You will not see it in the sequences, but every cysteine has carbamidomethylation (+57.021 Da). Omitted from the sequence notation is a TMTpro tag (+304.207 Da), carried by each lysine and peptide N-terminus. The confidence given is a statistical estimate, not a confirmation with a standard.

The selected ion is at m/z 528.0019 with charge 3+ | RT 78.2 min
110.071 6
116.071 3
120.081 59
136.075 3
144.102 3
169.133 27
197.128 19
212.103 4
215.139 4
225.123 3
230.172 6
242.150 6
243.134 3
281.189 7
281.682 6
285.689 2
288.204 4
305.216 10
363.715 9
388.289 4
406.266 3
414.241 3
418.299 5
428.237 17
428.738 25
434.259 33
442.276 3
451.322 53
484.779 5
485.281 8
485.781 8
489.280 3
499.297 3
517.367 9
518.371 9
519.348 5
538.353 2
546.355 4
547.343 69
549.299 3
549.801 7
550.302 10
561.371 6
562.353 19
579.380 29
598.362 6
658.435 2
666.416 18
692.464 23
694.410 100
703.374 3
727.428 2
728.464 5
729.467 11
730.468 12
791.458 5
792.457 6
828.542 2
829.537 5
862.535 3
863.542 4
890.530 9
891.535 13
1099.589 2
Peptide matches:
* ELFPVLQK (99%)
PTMs: only the fixed ones | Elemental formula: C63[13C]14H126N12[15N]4O18 | Calculated mass: 1580.9787 Da | Backbone bonds with an ion: 7 of 7 | Protein: Integrator complex assembly factor BRAT1 (BRAT1, Q6PJG6) | Species: Homo sapiens | Measured neutral mass: 1580.984 Da | Stretches of unproven order: none
Fragment matches:
694.410  b3
547.343  b2
120.081  immonium F
451.322  y1
434.259  b1
579.380  y2
169.133  int PV-CO
692.464  y3
197.128  int PV
562.353  y2-NH3
666.416  a3
305.216  intact tag
890.530  b5
561.371  y2-H2O
281.682  y2-NH3 2+
242.150  int LQ
519.348  a2
791.458  b4
406.266  a1
862.535  a5

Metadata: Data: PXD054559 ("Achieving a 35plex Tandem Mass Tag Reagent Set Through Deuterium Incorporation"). The origin of the sample is Homo sapiens. Experimental condition: material: cells. Digestion: trypsin. Precursor fragmentation: HCD.